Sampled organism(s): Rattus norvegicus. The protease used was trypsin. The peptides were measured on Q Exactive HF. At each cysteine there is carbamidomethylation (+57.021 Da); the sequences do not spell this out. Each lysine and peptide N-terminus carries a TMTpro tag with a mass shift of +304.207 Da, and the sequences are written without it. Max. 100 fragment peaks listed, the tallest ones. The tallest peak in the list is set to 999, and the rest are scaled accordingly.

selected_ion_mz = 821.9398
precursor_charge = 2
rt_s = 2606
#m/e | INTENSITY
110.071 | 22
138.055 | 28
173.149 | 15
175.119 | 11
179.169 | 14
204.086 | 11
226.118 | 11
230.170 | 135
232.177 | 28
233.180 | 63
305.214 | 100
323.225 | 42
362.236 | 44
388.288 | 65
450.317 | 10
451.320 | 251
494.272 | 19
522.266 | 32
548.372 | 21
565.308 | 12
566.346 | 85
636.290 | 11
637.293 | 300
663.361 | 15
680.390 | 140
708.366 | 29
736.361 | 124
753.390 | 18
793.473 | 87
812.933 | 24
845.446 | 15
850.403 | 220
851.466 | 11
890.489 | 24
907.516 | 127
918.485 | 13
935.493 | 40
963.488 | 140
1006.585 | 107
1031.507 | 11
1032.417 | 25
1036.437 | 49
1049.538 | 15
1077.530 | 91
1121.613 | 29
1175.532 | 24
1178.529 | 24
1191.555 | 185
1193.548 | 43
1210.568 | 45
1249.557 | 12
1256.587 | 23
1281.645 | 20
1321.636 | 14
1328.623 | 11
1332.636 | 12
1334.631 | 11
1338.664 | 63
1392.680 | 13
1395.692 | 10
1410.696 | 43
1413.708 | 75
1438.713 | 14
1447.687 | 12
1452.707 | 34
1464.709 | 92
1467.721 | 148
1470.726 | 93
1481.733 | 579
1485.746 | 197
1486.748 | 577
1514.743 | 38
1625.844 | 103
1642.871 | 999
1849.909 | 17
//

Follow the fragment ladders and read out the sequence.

The neutral mass calculated from the precursor m/z 821.9398 and charge 2+ is 1641.865 Da.

The y ions, taken from the C-terminus, build up from water plus a proton (19.018):
y1 451.320: +432.302 = K(+304.21)
y2 566.346: +115.026 = D
y3 680.390: +114.044 = N
y4 793.473: +113.083 = L/I
y5 907.516: +114.043 = N
y6 1006.585: +99.069 = V
y7 1121.613: +115.028 = D
y8 1281.645: +160.032 = C(+57.02)
Difference between MH+ and the last y ion: 361.23 = G with the terminal +304.21

b series from the N-terminal end, starting value H+ (1.007):
b1 362.236: +361.229 = G with the terminal +304.21
b2 522.266: +160.030 = C(+57.02)
b3 637.293: +115.027 = D
b4 736.361: +99.068 = V
b5 850.403: +114.042 = N
b6 963.488: +113.085 = L/I
b7 1077.530: +114.042 = N
Final b -> MH+ less water: 547.33 = maybe D + K(+304.21); order not shown

For the matched peptide, GCDVNLNDK, the calculated mass is 1641.864 Da. The ladders do not distinguish L from I.

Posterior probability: 99%
Fragment assignments: 305.214 intact tag, 362.236 b1, 451.320 y1, 494.272 a2, 522.266 b2, 566.346 y2, 637.293 b3, 663.361 y3-NH3, 680.390 y3, 708.366 a4, 736.361 b4, 793.473 y4, 812.933 precursor-H2O++, 850.403 b5, 890.489 y5-NH3, 907.516 y5, 935.493 a6, 963.488 b6, 1006.585 y6, 1049.538 a7, 1077.530 b7, 1121.613 y7, 1175.532 b8-NH3, 1281.645 y8, 1642.871 precursor